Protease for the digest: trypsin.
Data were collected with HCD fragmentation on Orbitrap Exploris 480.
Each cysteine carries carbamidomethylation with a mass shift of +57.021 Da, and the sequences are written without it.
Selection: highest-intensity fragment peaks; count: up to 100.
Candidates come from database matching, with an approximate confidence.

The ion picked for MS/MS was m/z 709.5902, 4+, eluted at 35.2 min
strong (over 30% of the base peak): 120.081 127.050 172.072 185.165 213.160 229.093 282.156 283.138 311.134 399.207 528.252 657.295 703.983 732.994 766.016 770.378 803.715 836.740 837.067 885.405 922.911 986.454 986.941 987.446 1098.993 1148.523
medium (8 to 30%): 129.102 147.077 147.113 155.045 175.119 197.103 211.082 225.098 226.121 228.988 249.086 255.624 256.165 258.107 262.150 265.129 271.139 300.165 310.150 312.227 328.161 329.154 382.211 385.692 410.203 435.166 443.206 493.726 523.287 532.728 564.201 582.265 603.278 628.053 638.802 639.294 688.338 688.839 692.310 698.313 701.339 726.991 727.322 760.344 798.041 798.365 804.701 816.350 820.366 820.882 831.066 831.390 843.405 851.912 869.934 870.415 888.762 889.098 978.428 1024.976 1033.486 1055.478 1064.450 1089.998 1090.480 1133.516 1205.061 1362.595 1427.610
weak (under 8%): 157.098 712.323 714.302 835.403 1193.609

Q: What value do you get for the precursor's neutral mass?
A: It is 2834.332 Da, since (m/z − 1.00728) × 4 gives that value.

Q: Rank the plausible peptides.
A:
- GNGVVLVSHQGRPGDNDFTDLEEHSR, 0.99

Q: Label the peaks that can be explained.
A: 120.081 = imm F, 129.102 = internal GV-CO, 155.045 = b2-NH3, 157.098 = internal GV, 172.072 = b2, 175.119 = y1, 185.165 = internal VL-CO, 197.103 = internal SH-CO, 211.082 = b3-H2O, 213.160 = internal VL, 225.098 = internal SH, 229.093 = b3, 255.624 = y4-H2O++, 256.165 = internal GVV, 262.150 = y2, 271.139 = internal NGV, 300.165 = a4, 310.150 = b4-H2O, 311.134 = b4-NH3, 312.227 = internal VVL, 328.161 = b4, 329.154 = y5++, 385.692 = y6++, 399.207 = y3, 410.203 = b5-NH3, 443.206 = y7++, 493.726 = y8++, 523.287 = b6-NH3, 528.252 = y4, 657.295 = y5, 703.983 = y18+++, 732.994 = y19+++, 766.016 = y20+++, 770.378 = y6, 803.715 = y21+++, 816.350 = y14++, 836.740 = y22+++, 843.405 = b17-NH3++, 851.912 = b17++, 885.405 = y7, 888.762 = y24+++, 889.098 = y24+++ M+1, 922.911 = y16++, 978.428 = y17-NH3++, 986.454 = y8, 986.941 = y17++, 987.446 = y17++ M+1, 1024.976 = b20-NH3++, 1033.486 = b20++, 1055.478 = y18++, 1090.480 = y19-NH3++, 1098.993 = y19++, 1133.516 = y9, 1148.523 = y20++, 1205.061 = y21++, 1362.595 = y11